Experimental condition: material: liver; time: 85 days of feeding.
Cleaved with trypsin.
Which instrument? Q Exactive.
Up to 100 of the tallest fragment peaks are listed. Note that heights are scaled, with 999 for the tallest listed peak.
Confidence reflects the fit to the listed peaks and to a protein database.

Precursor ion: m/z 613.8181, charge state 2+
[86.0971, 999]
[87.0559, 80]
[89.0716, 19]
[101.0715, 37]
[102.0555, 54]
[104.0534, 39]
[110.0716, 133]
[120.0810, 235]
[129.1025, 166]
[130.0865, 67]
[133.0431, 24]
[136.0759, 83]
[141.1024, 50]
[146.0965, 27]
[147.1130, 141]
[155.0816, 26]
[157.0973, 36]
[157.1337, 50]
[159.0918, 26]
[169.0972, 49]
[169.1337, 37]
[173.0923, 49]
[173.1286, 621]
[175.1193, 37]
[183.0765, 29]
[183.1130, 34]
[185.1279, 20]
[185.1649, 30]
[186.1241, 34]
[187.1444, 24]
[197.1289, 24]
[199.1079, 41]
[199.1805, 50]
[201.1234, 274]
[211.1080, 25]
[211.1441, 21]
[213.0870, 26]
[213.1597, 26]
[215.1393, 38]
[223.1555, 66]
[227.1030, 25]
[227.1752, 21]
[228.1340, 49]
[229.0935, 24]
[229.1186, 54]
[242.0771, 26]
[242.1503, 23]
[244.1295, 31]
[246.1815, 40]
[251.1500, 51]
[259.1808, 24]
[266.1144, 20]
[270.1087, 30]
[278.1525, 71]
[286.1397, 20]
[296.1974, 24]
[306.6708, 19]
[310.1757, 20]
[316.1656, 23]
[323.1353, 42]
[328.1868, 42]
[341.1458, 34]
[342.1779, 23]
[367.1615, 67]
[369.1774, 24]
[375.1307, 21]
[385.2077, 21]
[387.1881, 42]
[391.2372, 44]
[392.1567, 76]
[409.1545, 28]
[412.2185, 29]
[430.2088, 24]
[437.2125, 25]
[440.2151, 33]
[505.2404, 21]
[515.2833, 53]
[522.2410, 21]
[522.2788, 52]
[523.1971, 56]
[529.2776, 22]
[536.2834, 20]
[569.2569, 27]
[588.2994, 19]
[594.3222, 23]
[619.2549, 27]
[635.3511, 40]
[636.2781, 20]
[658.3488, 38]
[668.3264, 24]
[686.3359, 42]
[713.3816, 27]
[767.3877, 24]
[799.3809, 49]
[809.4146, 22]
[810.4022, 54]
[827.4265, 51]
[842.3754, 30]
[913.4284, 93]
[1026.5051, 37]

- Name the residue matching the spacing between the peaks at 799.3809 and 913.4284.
  The gap is 114.0475, which matches asparagine (N), residue mass 114.0429.

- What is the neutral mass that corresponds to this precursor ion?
  Take the m/z, subtract 1.00728, multiply what remains by 2, and you get 1225.622 Da.

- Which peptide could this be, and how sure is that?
  SLLNNYMIMK
Probability: 0.99

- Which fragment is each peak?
  m/z 86.10: Imm-L/I
m/z 87.06: Imm-N
m/z 104.05: Imm-M
m/z 129.10: y1-H2O
m/z 130.09: y1-NH3
m/z 136.08: Imm-Y
m/z 147.11: y1
m/z 173.13: a2
m/z 183.11: b2-H2O
m/z 199.18: internal LL-CO
m/z 201.12: b2
m/z 227.18: internal LL
m/z 228.13: internal LN
m/z 229.09: internal NN
m/z 278.15: y2
m/z 296.20: b3-H2O
m/z 342.18: internal LNN
m/z 391.24: y3
m/z 392.16: internal NNY
m/z 409.15: internal NYM
m/z 505.24: y8-NH3²⁺
m/z 522.24: internal NYMI
m/z 522.28: y4
m/z 523.20: internal NNYM
m/z 799.38: y6
m/z 913.43: y7
m/z 1026.51: y8
Looks chimeric with: EATGVEVVLINTPPGDVK, 3+, precursor 613.34. Ions: y2 246.18, y5 515.28, b7 686.34, y7 713.38, y8 827.43